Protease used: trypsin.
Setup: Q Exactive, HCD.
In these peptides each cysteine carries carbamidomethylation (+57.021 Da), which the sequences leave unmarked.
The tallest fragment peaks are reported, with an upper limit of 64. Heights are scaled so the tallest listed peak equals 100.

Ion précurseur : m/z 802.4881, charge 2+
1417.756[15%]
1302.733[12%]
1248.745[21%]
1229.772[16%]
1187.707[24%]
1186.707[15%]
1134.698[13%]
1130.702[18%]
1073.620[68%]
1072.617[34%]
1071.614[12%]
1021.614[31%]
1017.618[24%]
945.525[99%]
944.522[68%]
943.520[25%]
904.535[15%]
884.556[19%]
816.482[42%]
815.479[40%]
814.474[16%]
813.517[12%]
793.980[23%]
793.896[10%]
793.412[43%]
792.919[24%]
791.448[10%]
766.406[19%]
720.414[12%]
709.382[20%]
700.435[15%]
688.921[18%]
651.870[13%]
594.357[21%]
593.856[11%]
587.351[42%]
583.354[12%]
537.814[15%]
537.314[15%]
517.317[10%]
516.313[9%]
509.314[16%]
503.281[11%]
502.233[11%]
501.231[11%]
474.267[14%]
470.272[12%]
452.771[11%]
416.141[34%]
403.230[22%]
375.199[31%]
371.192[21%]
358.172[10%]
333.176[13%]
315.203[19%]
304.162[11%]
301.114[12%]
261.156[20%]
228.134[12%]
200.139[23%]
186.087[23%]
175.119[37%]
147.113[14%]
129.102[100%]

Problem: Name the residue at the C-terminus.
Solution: Lysine (K).

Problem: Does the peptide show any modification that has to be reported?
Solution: No modifications to list.

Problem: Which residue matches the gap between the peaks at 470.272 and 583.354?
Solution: A residue mass of 113.084, that of leucine or isoleucine (L/I), matches the observed gap of 113.082.

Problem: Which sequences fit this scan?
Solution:
* NLKNLHALILVNNK	99%

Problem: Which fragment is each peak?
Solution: y1-H2O 129.102, y5 587.351, y3 375.199, y9 1021.614, b9 1017.618, a2 200.139, y11 1248.745, y2 261.156, y8 884.556, y12++ 688.921, b10 1130.702, b9++ 509.314, b11 1229.772, y6 700.435, b8 904.535, y4 474.267, y1 147.113, y10 1134.698, b2 228.134, b4 470.272, b6 720.414, y7 813.517, b5 583.354, b8++ 452.771, b7 791.448, y3-NH3 358.172

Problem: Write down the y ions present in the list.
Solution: y1, y2, y3, y4, y5, y6, y7, y8, y9, y10, y11 and y12.

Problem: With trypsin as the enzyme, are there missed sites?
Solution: 1, after K3.

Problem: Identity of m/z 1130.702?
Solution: It is b10 at m/z 1130.702: the first 10 residues (NLKNLHALIL), charge 1+.

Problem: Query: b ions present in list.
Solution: b2, b4, b5, b6, b7, b8, b9, b10 and b11.